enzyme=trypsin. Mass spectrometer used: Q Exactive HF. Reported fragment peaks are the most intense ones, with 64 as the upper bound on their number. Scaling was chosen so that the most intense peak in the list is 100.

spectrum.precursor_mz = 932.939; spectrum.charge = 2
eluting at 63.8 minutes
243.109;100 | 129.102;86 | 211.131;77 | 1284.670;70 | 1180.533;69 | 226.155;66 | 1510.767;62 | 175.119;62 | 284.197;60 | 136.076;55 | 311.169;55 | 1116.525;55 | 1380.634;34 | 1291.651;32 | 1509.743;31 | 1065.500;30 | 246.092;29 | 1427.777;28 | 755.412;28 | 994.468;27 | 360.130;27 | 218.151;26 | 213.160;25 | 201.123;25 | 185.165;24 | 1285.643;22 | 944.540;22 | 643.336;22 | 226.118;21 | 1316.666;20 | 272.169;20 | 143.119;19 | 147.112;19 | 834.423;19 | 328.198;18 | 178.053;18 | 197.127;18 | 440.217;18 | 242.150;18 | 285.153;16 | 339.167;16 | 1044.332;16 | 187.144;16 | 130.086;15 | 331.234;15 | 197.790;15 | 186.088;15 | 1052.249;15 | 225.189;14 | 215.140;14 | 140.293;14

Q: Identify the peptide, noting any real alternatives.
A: ANGLESLDAC(cam)NEM(ox)LLAK
Confidence: secure
Next best: none close

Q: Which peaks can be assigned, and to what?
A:
ion	m/z
y1-H2O+	129.102
y1-NH3+	130.086
y1+	147.112
b2+	186.088
y2-NH3+	201.123
y2+	218.151
b3+	243.109
int(NGL)	285.153
y3+	331.234
b4-NH3+	339.167
y7+	834.423
y8+	994.468
y9+	1065.500
y10+	1180.533
y12+	1380.634

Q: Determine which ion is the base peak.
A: The identity of the m/z 243.109 peak is b3+: the first 3 residues (ANG), charge 1+.